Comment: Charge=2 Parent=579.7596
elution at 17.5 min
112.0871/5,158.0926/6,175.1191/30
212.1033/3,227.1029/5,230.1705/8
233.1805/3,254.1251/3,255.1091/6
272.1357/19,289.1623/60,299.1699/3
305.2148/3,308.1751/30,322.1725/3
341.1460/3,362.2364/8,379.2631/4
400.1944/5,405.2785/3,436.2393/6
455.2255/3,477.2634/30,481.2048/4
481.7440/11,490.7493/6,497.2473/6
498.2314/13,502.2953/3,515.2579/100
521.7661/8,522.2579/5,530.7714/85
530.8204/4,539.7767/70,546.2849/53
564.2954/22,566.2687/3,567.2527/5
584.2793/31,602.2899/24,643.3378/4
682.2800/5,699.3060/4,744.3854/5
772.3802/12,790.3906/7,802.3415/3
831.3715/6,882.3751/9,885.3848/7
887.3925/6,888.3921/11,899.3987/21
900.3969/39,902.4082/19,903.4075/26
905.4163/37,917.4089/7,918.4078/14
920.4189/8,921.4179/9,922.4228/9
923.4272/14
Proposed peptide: [TMTpro]-GDS[Phospho]PENR [high]
Molecular formula: C37[13C]7H73N12[15N]2O20P | Theoretical neutral mass: 1157.5039 Da | Intensity explained: 49% | Backbone bonds with an ion: 5 of 6 | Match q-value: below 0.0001 | From protein: Protein transport protein Sec16A (SEC16A, O15027) | Location: 340-346 | Protein's organism: Homo sapiens | Precursor neutral mass: 1157.505 Da
Labelled peaks:
  112.09 imm(R-NH3)
  158.09 y1-NH3+
  175.12 y1+
  227.10 internal PE
  272.14 y2-NH3+
  289.16 y2+
  305.21 intact tag
  341.15 internal PEN
  362.24 b1+
  400.19 y3-H2O+
  477.26 b2+
  497.25 y4-H2O+
  498.23 y4-NH3+
  515.26 y4+
  530.77 precursor-H3PO4++
  546.28 b3-H3PO4+
  584.28 y5-H3PO4+
  643.34 b4-H3PO4+
  699.31 y6-H3PO4+
  772.38 b5-H3PO4+

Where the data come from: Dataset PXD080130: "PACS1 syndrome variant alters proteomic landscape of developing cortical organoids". Sample organism: Homo sapiens. Sample conditions: material: cortical organoids. Digestion protease: trypsin. Acquisition: HCD on Orbitrap Fusion Lumos.